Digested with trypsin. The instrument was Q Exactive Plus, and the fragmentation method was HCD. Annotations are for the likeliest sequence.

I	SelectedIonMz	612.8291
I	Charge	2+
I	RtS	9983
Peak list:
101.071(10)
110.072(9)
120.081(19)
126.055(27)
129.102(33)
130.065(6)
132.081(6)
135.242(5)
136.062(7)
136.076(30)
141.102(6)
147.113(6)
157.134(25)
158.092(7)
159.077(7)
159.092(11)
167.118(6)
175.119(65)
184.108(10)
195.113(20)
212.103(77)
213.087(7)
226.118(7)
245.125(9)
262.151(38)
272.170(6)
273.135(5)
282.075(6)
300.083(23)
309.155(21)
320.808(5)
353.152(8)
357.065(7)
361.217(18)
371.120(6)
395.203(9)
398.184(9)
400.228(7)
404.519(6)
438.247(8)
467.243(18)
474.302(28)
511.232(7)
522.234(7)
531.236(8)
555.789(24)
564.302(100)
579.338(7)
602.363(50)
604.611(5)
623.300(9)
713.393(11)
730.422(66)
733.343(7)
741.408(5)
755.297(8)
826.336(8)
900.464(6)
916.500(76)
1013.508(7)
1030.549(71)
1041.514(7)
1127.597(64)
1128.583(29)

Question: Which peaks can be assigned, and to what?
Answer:
175.119	y1
262.151	y2
361.217	y3
474.302	y4
602.363	y5
730.422	y6
916.500	y7
1030.549	y8
1127.597	y9
564.302	y9++
195.113	b2
309.155	b3
623.300	b5
158.092	y1-NH3
245.125	y2-NH3
713.393	y6-NH3
1013.508	y8-NH3
555.789	y9-NH3++
733.343	b6-H2O
167.118	a2
184.108	PN-CO internal
212.103	PN internal
398.184	PNW internal
101.071	immonium Q
159.092	immonium W

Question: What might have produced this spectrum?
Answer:
- PPNWQQLVSR 0.99

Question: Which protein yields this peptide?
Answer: Rho guanine nucleotide exchange factor 12 (ARHGEF12, Q9NZN5), residues 766 to 775.

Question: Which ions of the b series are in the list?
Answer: b2, b3 and b5.

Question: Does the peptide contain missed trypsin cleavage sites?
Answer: None present.